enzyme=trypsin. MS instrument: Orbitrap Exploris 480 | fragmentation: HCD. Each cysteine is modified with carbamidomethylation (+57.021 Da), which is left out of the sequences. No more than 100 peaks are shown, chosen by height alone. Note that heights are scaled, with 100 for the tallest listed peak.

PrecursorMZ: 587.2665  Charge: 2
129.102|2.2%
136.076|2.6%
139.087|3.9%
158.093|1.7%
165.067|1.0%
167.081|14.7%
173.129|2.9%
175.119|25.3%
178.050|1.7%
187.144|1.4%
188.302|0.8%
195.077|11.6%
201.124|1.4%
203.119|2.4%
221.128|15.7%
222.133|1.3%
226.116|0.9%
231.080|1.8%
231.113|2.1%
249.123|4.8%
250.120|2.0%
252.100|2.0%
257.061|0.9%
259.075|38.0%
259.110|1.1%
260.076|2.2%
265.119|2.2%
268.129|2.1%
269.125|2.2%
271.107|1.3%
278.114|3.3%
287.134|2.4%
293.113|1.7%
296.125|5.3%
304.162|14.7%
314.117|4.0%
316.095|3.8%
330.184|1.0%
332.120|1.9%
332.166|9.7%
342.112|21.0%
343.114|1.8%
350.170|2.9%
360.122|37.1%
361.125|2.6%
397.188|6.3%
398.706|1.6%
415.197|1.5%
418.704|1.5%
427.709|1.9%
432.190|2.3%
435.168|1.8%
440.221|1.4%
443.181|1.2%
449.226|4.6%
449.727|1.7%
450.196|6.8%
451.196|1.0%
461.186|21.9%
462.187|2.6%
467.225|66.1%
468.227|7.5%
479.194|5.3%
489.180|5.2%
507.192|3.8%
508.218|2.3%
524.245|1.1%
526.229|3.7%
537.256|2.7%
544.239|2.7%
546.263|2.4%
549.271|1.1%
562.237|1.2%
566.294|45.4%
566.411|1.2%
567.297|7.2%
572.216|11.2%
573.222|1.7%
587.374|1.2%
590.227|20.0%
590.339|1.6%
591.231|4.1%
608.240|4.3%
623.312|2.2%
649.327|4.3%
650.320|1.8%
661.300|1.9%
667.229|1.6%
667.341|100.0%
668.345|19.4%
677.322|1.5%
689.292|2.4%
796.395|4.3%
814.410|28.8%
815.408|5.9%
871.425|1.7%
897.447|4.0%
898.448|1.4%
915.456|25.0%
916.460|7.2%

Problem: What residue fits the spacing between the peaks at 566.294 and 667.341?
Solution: The interval measures 101.047 and matches threonine (T), residue mass 101.048.

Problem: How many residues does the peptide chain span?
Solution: Residue count: 9.

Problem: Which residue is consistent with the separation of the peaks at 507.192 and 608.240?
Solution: Here the gap is 101.048, a match for threonine (T) with its residue mass of 101.048.

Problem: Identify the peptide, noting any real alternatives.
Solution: [Gln->pyro-Glu]-QM[Oxidation]TFTVYER
How sure: 0.99

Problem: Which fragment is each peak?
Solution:
immonium Y	136.076
y(1)-NH3	158.093
int TV-CO	173.129
y(1)	175.119
b(2)-CH4SO	195.077
int TV	201.124
int TF-CO	221.128
int TF-CO isotope	222.133
a(2)	231.080
int TF-H2O	231.113
int TF	249.123
b(2)	259.075
b(2) isotope	260.076
int YE-CO	265.119
y(2)-NH3	287.134
int YE	293.113
b(3)-CH4SO	296.125
y(2)	304.162
b(3)-H2O	342.112
b(3)-H2O isotope	343.114
int TFT	350.170
b(3)	360.122
b(3) isotope	361.125
y(6)-H2O++	398.706
y(7)-H2O++	449.226
y(7)-H2O++ isotope	449.727
y(3)-NH3	450.196
y(3)-NH3 isotope	451.196
y(3)	467.225
y(3) isotope	468.227
a(4)	479.194
b(4)-H2O	489.180
b(4)	507.192
b(5)-CH4SO	544.239
y(4)-NH3	549.271
y(4)	566.294
y(4) isotope	567.297
b(5)-H2O	590.227
b(5)-H2O isotope	591.231
b(5)	608.240
y(5)-H2O	649.327
y(5)-NH3	650.320
y(5)	667.341
y(5) isotope	668.345
b(6)-H2O	689.292
y(6)-H2O	796.395
y(6)	814.410
y(6) isotope	815.408
y(7)-H2O	897.447
y(7)-H2O isotope	898.448
y(7)	915.456
y(7) isotope	916.460

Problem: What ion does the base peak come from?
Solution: m/z 667.341 = y(5); the last 5 residues (TVYER), charge 1+.

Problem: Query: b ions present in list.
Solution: b2, b3, b4 and b5.

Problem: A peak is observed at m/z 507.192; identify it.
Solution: m/z 507.192 is labelled b(4), which refers to the first 4 residues (QMTF), charge 1+.

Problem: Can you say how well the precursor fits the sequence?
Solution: The computed m/z is 587.2659; the error is therefore +1.1 ppm.